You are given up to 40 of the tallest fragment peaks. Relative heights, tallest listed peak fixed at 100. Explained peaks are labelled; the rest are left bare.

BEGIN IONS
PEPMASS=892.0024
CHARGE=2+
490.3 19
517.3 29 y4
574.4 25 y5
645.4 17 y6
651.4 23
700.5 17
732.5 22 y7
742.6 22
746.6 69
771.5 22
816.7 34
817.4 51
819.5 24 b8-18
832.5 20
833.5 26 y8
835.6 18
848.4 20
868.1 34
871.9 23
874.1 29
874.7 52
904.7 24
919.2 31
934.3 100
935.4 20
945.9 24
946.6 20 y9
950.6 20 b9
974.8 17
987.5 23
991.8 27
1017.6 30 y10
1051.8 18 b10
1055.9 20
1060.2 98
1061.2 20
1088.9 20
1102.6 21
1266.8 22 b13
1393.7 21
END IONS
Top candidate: VLQVLNVALTSAGPC[Carbamidomethyl]IK
Reliability: 90%
Other possibilities: nothing close
Elemental formula: C79H139N21O23S
Explained intensity: 22%
Bonds covered: 7 of 16
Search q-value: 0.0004
Protein: Thioredoxin domain-containing protein (CHLRE_14g624201v5, A0A2K3CY77)
Location: 260-276
Species: Chlamydomonas reinhardtii
Order taken from the database: V1-V7, P14-K17

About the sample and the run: The sample comes from Chlamydomonas reinhardtii. Sample conditions: run type: fraction series; strain: UTEX 2337 (cell wall-less); material: whole cells; extract: nuclear extract (CelLytic PN kit); method: size exclusion fractionation (BioSep-SEC-s4000), Orbitrap Fusion; fraction: 34. Protease used: trypsin. Fragment m/z values are accurate only to about 0.5.